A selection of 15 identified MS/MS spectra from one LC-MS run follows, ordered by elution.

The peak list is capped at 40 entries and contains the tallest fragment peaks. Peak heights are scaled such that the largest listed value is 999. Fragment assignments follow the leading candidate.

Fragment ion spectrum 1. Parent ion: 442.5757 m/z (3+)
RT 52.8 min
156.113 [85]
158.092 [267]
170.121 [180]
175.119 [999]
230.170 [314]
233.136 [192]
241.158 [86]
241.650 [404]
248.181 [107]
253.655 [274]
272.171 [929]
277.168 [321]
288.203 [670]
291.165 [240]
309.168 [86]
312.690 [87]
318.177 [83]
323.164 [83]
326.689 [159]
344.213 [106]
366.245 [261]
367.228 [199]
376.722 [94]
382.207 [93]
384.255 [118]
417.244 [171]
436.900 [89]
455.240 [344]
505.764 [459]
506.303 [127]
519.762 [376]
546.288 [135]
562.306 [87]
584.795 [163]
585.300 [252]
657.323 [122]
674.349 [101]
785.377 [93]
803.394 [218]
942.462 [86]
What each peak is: 158.092 = y1-NH3; 175.119 = y1; 230.170 = tag ion; 253.655 = b2-NH3^2+; 288.203 = y2; 318.177 = b3-NH3^2+; 326.689 = b3^2+; 367.228 = b1; 382.207 = b4-NH3^2+; 417.244 = y3; 436.900 = prec-NH3^3+; 455.240 = b5^2+; 506.303 = b2-NH3; 519.762 = b6^2+; 546.288 = y4; 657.323 = y5-NH3; 674.349 = y5; 785.377 = y6-H2O; 803.394 = y6; 942.462 = y7-NH3
First choice: [TMT6plex]-HREQEELR, probability 99%
Elemental formula: C52[13C]4H93N18[15N]O18
Theoretical neutral mass: 1324.7051 Da

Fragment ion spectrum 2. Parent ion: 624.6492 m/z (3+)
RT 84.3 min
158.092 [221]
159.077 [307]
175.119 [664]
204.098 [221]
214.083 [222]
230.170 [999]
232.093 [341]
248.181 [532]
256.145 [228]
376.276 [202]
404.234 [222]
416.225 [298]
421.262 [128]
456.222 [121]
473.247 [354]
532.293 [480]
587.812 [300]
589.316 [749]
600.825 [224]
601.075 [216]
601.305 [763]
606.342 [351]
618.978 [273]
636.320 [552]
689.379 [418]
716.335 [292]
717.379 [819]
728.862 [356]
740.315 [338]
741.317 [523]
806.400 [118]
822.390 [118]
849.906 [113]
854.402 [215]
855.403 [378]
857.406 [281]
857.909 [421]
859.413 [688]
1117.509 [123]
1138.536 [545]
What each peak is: 158.092 = y1-NH3; 175.119 = y1; 230.170 = tag ion; 404.234 = b2; 416.225 = y4; 456.222 = y5-NH3; 473.247 = y5; 532.293 = b3; 589.316 = b4; 601.305 = y6; 618.978 = prec-NH3^3+; 636.320 = b9^2+; 689.379 = a5; 716.335 = y7; 717.379 = b5; 728.862 = b11^2+; 855.403 = y8-NH3; 1138.536 = y10-NH3
First choice: [TMT6plex]-SSQGQPWRDQGPGSR, probability 99%
Elemental formula: C75[13C]4H123N26[15N]O26
Theoretical neutral mass: 1870.9237 Da

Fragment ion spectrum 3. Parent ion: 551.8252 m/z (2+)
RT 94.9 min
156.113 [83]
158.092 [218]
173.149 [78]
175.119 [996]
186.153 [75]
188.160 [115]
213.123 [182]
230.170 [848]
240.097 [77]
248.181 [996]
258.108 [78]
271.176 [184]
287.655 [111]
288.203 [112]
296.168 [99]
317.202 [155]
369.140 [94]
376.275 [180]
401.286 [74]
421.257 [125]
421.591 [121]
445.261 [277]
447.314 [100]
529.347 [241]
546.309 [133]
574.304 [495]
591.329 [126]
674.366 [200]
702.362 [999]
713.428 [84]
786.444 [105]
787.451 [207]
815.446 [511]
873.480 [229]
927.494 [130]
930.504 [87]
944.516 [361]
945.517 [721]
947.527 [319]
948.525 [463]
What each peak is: 158.092 = y1-NH3; 175.119 = y1; 230.170 = tag ion; 240.097 = internal-QE-H2O; 258.108 = internal-QE; 271.176 = y2-NH3; 288.203 = y2; 317.202 = b1; 401.286 = y3; 445.261 = b2; 529.347 = y4; 546.309 = a3; 574.304 = b3; 674.366 = a4; 702.362 = b4; 786.444 = y6; 787.451 = a5; 815.446 = b5
First choice: [TMT6plex]-SQEQLIR, probability 99%
Elemental formula: C44[13C]4H84N13[15N]O15
Theoretical neutral mass: 1101.6345 Da

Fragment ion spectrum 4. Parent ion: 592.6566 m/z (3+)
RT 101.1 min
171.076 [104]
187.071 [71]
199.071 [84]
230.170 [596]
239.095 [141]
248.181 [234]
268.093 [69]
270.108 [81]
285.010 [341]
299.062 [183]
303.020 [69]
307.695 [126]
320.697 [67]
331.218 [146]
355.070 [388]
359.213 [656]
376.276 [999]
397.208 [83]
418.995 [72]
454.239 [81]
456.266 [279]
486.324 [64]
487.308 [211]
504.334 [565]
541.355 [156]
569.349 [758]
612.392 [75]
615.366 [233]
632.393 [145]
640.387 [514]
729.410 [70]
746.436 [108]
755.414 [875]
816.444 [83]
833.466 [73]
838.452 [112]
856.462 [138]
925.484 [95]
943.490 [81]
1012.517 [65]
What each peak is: 187.071 = internal-AD; 230.170 = tag ion; 331.218 = a1; 359.213 = b1; 376.276 = y1; 397.208 = internal-PLAD; 456.266 = b2; 486.324 = y2-H2O; 487.308 = y2-NH3; 504.334 = y2; 541.355 = a3; 569.349 = b3; 612.392 = a4; 615.366 = y3-NH3; 632.393 = y3; 640.387 = b4; 729.410 = y4-NH3; 746.436 = y4; 755.414 = b5; 816.444 = y5-NH3; 833.466 = y5; 838.452 = b6-H2O; 856.462 = b6; 925.484 = b7-H2O; 943.490 = b7; 1012.517 = b8-H2O
First choice: [TMT6plex]-EPLADTSSNQQK[TMT6plex], probability 99%
Elemental formula: C69[13C]8H128N18[15N]2O27
Theoretical neutral mass: 1774.9467 Da

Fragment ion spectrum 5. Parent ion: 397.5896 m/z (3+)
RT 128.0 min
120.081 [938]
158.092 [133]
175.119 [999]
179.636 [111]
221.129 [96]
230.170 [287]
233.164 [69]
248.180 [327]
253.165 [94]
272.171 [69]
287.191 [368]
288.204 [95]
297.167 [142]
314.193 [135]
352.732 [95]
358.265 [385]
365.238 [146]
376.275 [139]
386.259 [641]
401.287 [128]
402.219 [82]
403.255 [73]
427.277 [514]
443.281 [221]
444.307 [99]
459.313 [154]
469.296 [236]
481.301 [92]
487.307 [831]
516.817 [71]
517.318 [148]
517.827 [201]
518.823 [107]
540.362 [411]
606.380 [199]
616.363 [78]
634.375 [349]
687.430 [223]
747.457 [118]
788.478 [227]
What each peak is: 120.081 = imm. F; 158.092 = y1-NH3; 175.119 = y1; 230.170 = tag ion; 287.191 = b1; 314.193 = y2-NH3; 352.732 = y5^2+; 358.265 = a2; 386.259 = b2; 403.255 = y6^2+; 427.277 = y3-NH3; 444.307 = y3; 459.313 = a3; 469.296 = b3-H2O; 487.307 = b3; 540.362 = y4-NH3; 606.380 = a4; 616.363 = b4-H2O; 634.375 = b4; 687.430 = y5-NH3; 747.457 = b5; 788.478 = y6-NH3
First choice: [TMT6plex]-GVTFLLRR, probability 99%
Elemental formula: C52[13C]4H96N15[15N]O12
Theoretical neutral mass: 1189.7498 Da

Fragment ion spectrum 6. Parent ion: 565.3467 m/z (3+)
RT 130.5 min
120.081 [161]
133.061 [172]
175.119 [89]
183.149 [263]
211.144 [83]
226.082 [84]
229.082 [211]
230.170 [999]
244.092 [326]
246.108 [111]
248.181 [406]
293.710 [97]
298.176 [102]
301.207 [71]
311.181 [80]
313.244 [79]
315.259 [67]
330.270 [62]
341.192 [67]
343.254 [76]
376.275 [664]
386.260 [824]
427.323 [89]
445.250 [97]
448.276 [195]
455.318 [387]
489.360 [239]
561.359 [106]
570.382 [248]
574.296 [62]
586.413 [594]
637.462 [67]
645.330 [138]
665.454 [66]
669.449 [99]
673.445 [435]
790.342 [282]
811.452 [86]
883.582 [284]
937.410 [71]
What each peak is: 229.082 = b2; 230.170 = tag ion; 293.710 = y3^2+; 298.176 = internal-PIS; 376.275 = y1; 489.360 = y2; 586.413 = y3; 665.454 = internal-PK[TMT6plex]PI; 669.449 = y8^2+; 673.445 = y4; 811.452 = b5; 883.582 = y6
First choice: [Acetyl]-ADQPK[TMT6plex]PISPLK[TMT6plex], probability 99%
Elemental formula: C72[13C]8H134N16[15N]2O21
Theoretical neutral mass: 1693.0180 Da

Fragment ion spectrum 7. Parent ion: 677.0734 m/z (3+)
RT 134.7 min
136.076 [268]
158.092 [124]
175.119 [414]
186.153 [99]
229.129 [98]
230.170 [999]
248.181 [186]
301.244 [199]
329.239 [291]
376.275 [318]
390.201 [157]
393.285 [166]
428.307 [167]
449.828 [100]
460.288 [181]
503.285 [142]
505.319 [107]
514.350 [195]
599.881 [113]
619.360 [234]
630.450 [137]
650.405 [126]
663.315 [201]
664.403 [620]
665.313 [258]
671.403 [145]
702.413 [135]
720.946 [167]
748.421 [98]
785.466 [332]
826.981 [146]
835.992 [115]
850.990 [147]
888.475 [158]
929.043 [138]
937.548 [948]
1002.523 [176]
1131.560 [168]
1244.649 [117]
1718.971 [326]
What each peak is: 158.092 = y1-NH3; 175.119 = y1; 229.129 = y2-NH3; 230.170 = tag ion; 301.244 = a1; 329.239 = b1; 393.285 = b3^2+; 428.307 = b2; 449.828 = b4^2+; 460.288 = y4; 514.350 = b5^2+; 599.881 = b7^2+; 664.403 = b8^2+; 671.403 = prec-NH3^3+; 702.413 = y6; 720.946 = b9^2+; 785.466 = b10^2+; 826.981 = b11-H2O^2+; 835.992 = b11^2+; 850.990 = y13^2+; 888.475 = y8; 1002.523 = y9; 1131.560 = y10; 1244.649 = y11
First choice: [TMT6plex]-VVK[TMT6plex]LENGEIETIAR, probability 99%
Elemental formula: C84[13C]8H159N21[15N]2O27
Theoretical neutral mass: 2028.1985 Da

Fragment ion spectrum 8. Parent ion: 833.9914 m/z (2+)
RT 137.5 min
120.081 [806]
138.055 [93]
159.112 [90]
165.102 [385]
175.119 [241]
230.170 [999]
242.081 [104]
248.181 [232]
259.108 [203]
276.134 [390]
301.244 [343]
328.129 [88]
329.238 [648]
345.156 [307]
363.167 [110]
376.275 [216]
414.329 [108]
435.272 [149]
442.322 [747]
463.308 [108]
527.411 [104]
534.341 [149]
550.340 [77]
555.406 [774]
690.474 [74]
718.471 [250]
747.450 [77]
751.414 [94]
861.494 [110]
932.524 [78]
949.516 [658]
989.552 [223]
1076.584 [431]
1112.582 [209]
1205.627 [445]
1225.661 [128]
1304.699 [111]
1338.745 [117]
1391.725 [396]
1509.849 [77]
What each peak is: 230.170 = tag ion; 301.244 = a1; 329.238 = b1; 376.275 = y1; 414.329 = a2; 442.322 = b2; 463.308 = y2; 527.411 = a3; 550.340 = y3; 555.406 = b3; 690.474 = a4; 718.471 = b4; 751.414 = y5; 949.516 = y7; 1112.582 = y8; 1225.661 = y9; 1338.745 = y10
First choice: [TMT6plex]-VILYPTSNSSK[TMT6plex], probability 99%
Elemental formula: C70[13C]8H129N15[15N]2O22
Theoretical neutral mass: 1665.9707 Da

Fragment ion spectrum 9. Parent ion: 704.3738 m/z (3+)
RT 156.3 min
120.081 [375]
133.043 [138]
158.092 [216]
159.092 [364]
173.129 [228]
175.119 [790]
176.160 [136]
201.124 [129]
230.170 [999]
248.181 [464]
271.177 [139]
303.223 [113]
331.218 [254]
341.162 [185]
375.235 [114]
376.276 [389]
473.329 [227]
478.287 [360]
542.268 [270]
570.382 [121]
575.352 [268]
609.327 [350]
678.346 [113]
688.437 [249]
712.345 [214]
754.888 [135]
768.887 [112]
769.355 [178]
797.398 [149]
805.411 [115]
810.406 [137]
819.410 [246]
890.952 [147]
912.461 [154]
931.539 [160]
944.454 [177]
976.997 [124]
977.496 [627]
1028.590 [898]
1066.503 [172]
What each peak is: 120.081 = imm. F; 133.043 = imm. C(cam); 158.092 = y1-NH3; 159.092 = imm. W; 173.129 = internal-TV-CO; 175.119 = y1; 201.124 = internal-TV; 230.170 = tag ion; 271.177 = y2-NH3; 303.223 = a1; 331.218 = b1; 341.162 = internal-PGW; 375.235 = y3; 478.287 = b2; 542.268 = b7^2+; 575.352 = y5; 609.327 = b3; 688.437 = y6; 712.345 = b10^2+; 768.887 = b11^2+; 769.355 = b4; 810.406 = b12-H2O^2+; 819.410 = b12^2+; 890.952 = y15^2+; 912.461 = b14^2+; 931.539 = y8; 1028.590 = y9; 1066.503 = b7-NH3
First choice: [TMT6plex]-TFMC[Carbamidomethyl]TGRPGWLTVSLR, probability 99%
Elemental formula: C91[13C]4H152N25[15N]O24S2
Theoretical neutral mass: 2110.1019 Da

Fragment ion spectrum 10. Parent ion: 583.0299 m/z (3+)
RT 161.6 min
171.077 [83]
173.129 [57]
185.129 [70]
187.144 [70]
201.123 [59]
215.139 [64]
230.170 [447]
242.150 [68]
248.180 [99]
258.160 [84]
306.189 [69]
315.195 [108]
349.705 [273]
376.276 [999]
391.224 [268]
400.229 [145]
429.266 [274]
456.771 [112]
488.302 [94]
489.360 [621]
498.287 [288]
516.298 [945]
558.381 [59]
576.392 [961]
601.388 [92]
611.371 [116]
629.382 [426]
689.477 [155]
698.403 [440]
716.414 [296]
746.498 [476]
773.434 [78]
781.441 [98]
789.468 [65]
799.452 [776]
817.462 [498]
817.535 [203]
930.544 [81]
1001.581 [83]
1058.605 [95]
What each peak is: 173.129 = internal-SI-CO; 185.129 = internal-LA; 187.144 = internal-TL-CO; 201.123 = internal-SI; 215.139 = internal-TL; 230.170 = tag ion; 242.150 = internal-LAG; 376.276 = y1; 429.266 = b3; 488.302 = a4; 489.360 = y2; 498.287 = b4-H2O; 516.298 = b4; 558.381 = y3-H2O; 576.392 = y3; 601.388 = a5; 611.371 = b5-H2O; 629.382 = b5; 689.477 = y4; 698.403 = b6-H2O; 716.414 = b6; 746.498 = y5; 789.468 = a7; 799.452 = b7-H2O; 817.462 = b7; 817.535 = y6; 930.544 = b8; 1001.581 = b9; 1058.605 = b10
First choice: [TMT6plex]-AGASISTLAGLSLK[TMT6plex], probability 99%
Elemental formula: C72[13C]8H141N17[15N]2O23
Theoretical neutral mass: 1746.0657 Da

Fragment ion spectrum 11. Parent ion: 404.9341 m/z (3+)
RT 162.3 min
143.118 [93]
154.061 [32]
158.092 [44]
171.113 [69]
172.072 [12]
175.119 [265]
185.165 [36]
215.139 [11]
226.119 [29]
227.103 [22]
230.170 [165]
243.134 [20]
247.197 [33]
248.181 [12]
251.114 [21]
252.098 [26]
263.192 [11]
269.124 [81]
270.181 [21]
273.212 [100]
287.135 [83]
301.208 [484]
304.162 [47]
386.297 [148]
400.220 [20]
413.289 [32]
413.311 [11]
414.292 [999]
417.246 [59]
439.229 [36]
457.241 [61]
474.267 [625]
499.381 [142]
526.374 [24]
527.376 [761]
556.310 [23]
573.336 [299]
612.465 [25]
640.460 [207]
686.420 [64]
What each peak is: 143.118 = internal-GL-CO; 158.092 = y1-NH3; 171.113 = internal-GL; 175.119 = y1; 215.139 = internal-LE-CO; 230.170 = tag ion; 243.134 = internal-LE; 270.181 = internal-LVG; 273.212 = a1; 287.135 = y2-NH3; 301.208 = b1; 304.162 = y2; 386.297 = a2; 400.220 = y3-NH3; 414.292 = b2; 417.246 = y3; 457.241 = y4-NH3; 474.267 = y4; 499.381 = a3; 527.376 = b3; 556.310 = y5-NH3; 573.336 = y5; 612.465 = a4; 640.460 = b4; 686.420 = y6
First choice: [TMT6plex]-ALILVGLER, probability 99%
Elemental formula: C53[13C]4H102N13[15N]O14
Theoretical neutral mass: 1211.7804 Da

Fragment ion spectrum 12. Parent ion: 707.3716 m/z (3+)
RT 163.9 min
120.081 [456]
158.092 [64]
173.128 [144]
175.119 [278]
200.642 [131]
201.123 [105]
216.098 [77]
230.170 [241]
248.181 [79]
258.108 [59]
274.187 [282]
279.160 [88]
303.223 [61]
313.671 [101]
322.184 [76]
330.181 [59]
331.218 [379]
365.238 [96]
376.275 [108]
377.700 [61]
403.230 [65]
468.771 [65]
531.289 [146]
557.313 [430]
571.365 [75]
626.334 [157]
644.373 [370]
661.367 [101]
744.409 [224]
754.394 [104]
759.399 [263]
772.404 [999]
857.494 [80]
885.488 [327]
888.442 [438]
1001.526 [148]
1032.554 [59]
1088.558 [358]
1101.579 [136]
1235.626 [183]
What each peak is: 120.081 = imm. F; 158.092 = y1-NH3; 173.128 = internal-SI-CO; 175.119 = y1; 201.123 = internal-SI; 216.098 = internal-SQ; 230.170 = tag ion; 258.108 = internal-QE; 274.187 = y2; 303.223 = a1; 331.218 = b1; 403.230 = y3; 531.289 = y4; 557.313 = b3; 626.334 = b4-H2O; 644.373 = y5; 744.409 = a5; 754.394 = b5-H2O; 759.399 = y6; 772.404 = b5; 857.494 = a6; 885.488 = b6; 888.442 = y7; 1001.526 = y8; 1032.554 = b7; 1088.558 = y9; 1101.579 = b8-H2O; 1235.626 = y10
First choice: [TMT6plex]-TPESQLFSIEDIQEVR, probability 99%
Elemental formula: C90[13C]4H151N22[15N]O32
Theoretical neutral mass: 2119.1000 Da

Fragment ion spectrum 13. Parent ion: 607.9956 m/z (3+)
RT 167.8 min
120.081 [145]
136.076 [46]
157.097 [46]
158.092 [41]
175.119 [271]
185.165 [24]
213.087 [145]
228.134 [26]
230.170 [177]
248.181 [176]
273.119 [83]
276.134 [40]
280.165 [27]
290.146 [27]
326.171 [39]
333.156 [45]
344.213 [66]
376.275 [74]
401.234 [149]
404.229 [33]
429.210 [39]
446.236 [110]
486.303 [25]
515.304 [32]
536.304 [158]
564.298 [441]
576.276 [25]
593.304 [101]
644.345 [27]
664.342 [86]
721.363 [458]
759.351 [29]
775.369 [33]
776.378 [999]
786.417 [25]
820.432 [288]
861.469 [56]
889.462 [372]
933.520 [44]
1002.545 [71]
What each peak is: 120.081 = imm. F; 136.076 = imm. Y; 157.097 = internal-VG; 158.092 = y1-NH3; 175.119 = y1; 213.087 = internal-PD; 228.134 = internal-VGA; 230.170 = tag ion; 273.119 = y2-NH3; 276.134 = internal-GAF; 290.146 = y2; 326.171 = internal-PDL; 333.156 = internal-GAFG; 344.213 = b1; 401.234 = b2; 429.210 = y4-NH3; 446.236 = y4; 536.304 = a3; 564.298 = b3; 576.276 = y5-NH3; 593.304 = y5; 664.342 = y6; 721.363 = y7; 759.351 = b5-NH3; 776.378 = b5; 820.432 = y8; 861.469 = a6; 889.462 = b6; 933.520 = y9; 1002.545 = b7
First choice: [TMT6plex]-NGYPDLIVGAFGVDR, probability 99%
Elemental formula: C80[13C]4H129N20[15N]O24
Theoretical neutral mass: 1820.9624 Da

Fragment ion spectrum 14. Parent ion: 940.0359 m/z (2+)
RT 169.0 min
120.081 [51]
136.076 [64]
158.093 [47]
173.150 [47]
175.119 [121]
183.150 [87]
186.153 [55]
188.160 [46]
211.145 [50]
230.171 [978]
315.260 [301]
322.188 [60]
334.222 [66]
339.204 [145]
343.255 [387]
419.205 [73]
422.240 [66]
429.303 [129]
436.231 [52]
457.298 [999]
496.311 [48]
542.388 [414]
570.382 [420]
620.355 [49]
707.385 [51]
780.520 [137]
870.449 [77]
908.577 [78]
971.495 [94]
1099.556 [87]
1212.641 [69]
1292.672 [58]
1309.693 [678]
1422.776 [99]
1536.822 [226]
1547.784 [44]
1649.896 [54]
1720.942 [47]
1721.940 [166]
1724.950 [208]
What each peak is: 120.081 = imm. F; 136.076 = imm. Y; 158.093 = y1-NH3; 175.119 = y1; 183.150 = internal-LP-CO; 211.145 = internal-LP; 230.171 = tag ion; 315.260 = a1; 322.188 = y2; 339.204 = internal-PIQ; 343.255 = b1; 419.205 = y3-NH3; 429.303 = a2; 436.231 = y3; 457.298 = b2; 542.388 = a3; 570.382 = b3; 620.355 = y5; 707.385 = y6; 780.520 = b5; 870.449 = y7; 908.577 = b6; 971.495 = y8; 1099.556 = y9; 1212.641 = y10; 1292.672 = y11-NH3; 1309.693 = y11; 1422.776 = y12; 1536.822 = y13
First choice: [TMT6plex]-INLPIQTYSALNFR, probability 99%
Elemental formula: C84[13C]4H140N21[15N]O23
Theoretical neutral mass: 1878.0566 Da

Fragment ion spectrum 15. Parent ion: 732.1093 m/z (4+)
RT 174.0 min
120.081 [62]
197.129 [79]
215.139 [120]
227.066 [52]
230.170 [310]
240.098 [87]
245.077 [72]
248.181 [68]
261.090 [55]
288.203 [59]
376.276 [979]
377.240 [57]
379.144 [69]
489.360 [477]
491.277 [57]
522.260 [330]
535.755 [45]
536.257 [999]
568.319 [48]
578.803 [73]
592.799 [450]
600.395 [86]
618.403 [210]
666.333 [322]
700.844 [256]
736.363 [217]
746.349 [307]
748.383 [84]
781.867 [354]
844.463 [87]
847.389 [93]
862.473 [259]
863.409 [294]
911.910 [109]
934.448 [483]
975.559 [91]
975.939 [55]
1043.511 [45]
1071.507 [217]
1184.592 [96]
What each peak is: 120.081 = imm. F; 227.066 = internal-ED-H2O; 230.170 = tag ion; 245.077 = internal-ED; 261.090 = internal-ME; 376.276 = y1; 377.240 = b1; 379.144 = internal-FC[Carbamidomethyl]A; 489.360 = y2; 536.257 = b7^2+; 592.799 = b8^2+; 600.395 = y3-H2O; 618.403 = y3; 666.333 = b9^2+; 746.349 = b10^2+; 748.383 = b4; 781.867 = b11^2+; 844.463 = y5-H2O; 847.389 = b12^2+; 862.473 = y5; 863.409 = b5; 911.910 = b13^2+; 934.448 = b6; 975.559 = y6; 975.939 = b14^2+; 1043.511 = a7; 1071.507 = b7; 1184.592 = b8
First choice: [TMT6plex]-FQQDDAHIFC[Carbamidomethyl]AMEQIEDEIK[TMT6plex], probability 99%
Elemental formula: C122[13C]8H199N29[15N]2O41S2
Theoretical neutral mass: 2924.4090 Da

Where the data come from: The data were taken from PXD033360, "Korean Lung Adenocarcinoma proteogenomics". Sample organism: Homo sapiens. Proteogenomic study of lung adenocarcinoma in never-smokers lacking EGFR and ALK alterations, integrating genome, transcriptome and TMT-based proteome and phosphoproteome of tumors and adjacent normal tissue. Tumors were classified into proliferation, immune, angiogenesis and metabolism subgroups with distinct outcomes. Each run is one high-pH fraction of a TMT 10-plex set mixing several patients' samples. Sample details: material: lung tissue; clinical group: never-smoker lung adenocarcinoma without EGFR or ALK alteration; extract: tryptic peptides, high-pH reversed-phase fraction, global proteome; fraction: 1. Cleavage enzyme: trypsin. Recorded with HCD fragmentation (instrument: Q Exactive).